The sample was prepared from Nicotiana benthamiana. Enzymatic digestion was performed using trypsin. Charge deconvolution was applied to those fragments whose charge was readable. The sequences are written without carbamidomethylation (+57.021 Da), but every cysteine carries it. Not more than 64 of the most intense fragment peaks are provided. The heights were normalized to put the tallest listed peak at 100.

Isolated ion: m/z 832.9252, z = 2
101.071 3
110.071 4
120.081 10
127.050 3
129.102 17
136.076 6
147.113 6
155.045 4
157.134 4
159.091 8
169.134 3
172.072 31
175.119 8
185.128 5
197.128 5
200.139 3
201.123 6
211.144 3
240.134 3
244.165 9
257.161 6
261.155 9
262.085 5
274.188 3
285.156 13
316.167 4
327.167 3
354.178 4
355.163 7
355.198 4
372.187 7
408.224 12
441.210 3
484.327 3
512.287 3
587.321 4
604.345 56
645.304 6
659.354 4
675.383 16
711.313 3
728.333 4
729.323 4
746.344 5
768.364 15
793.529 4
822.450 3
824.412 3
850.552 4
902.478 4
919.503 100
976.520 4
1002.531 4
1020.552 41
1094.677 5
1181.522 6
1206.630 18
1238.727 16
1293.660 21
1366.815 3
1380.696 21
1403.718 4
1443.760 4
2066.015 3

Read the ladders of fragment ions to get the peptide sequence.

A neutral mass of 1663.836 Da follows from the precursor at m/z 832.9252 with charge 2+.

y ions in order from the C-terminus, measured from water plus a proton (19.018):
y1 147.113: +128.095 = K
y2 261.155: +114.042 = N
y3 408.224: +147.069 = F
y5 604.345: +196.121 = a gap, perhaps P + V
y6 675.383: +71.038 = A
y7 822.450: +147.067 = F
y8 919.503: +97.053 = P
y9 1020.552: +101.049 = T
y10 1206.630: +186.078 = W
y11 1293.660: +87.030 = S
y12 1380.696: +87.036 = S
From the last y ion up to MH+: 284.15 = a gap, perhaps F + H, or Q + R

b series from the N-terminal end, starting value H+ (1.007):
b2 172.072: +171.065 = a gap, perhaps G + N
b3 285.156: +113.084 = L/I
b4 372.187: +87.031 = S
b6 645.304: +273.117 = a gap, perhaps C(+57.02) + L/I, or S + W
b7 746.344: +101.040 = T

From these steps alone: (171.065 Da)LSSWTPFA(196.121 Da)FNK. L stands for leucine or isoleucine, which have the same mass.

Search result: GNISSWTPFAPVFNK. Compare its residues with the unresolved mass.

171.065 Da is GN, whose residues add up to 171.064.
196.121 Da is PV, whose residues add up to 196.121.
The peptide's calculated mass is 1663.836 Da.

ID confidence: confident, 99%
Fragment assignments:
- immonium F, 120.081
- y1-H2O, 129.102
- y1, 147.113
- b2-NH3, 155.045
- immonium W, 159.091
- int PV-CO, 169.134
- b2, 172.072
- int PV, 197.128
- int IS, 201.123
- a3, 257.161
- y2, 261.155
- b3, 285.156
- int PFA, 316.167
- b4-H2O, 354.178
- b4-NH3, 355.163
- b4, 372.187
- y3, 408.224
- b5-H2O, 441.210
- int PFAPV, 512.287
- y5-NH3, 587.321
- y5, 604.345
- b6, 645.304
- int PFAPVF, 659.354
- y6, 675.383
- b7-H2O, 728.333
- b7-NH3, 729.323
- b7, 746.344
- y7, 822.450
- p-NH3^2+, 824.412
- y8-NH3, 902.478
- y8, 919.503
- y9-H2O, 1002.531
- y9, 1020.552
- y10, 1206.630
- y11, 1293.660
- y12, 1380.696